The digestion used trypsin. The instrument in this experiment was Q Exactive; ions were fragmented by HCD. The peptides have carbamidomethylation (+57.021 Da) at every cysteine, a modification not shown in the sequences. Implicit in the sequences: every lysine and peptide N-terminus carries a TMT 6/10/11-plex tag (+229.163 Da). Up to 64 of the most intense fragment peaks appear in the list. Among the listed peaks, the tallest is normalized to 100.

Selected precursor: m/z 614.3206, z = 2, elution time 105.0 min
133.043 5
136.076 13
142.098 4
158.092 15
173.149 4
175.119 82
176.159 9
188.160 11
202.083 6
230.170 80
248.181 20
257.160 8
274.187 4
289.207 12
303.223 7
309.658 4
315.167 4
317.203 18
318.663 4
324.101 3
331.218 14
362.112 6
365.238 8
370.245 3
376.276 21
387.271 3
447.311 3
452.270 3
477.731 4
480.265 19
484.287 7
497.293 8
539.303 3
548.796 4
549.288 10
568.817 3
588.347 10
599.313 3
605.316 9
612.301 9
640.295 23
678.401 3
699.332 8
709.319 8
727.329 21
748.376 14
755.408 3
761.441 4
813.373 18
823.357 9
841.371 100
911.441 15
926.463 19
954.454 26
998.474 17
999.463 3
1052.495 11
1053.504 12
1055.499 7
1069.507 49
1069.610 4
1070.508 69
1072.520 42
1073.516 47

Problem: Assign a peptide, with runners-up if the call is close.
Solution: SYCSNLVR
Match confidence: firm, 99%

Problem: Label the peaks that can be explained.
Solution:
- y1, 175.119
- y2, 274.187
- y3, 387.271
- y5, 588.347
- y6, 748.376
- y7, 911.441
- b1, 317.203
- b2, 480.265
- b3, 640.295
- b4, 727.329
- b5, 841.371
- b6, 954.454
- y1-NH3, 158.092
- y2-NH3, 257.160
- y3-NH3, 370.245
- y4-NH3, 484.287
- b4-H2O, 709.319
- b5-H2O, 823.357
- a1, 289.207
- a2, 452.270
- a3, 612.301
- a4, 699.332
- a5, 813.373
- a6, 926.463
- prec-H2O++, 605.316
- int(SN), 202.083
- int(SNL), 315.167
- int(YC), 324.101
- int(CSN), 362.112
- Imm-C(cam), 133.043
- Imm-Y, 136.076
- intact tag, 230.170

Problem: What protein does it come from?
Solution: FACT complex subunit SPT16 (SUPT16H, Q9Y5B9), residues 281 to 288.

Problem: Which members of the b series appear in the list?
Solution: b1, b2, b3, b4, b5 and b6.

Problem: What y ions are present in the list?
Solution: y1, y2, y3, y5, y6 and y7.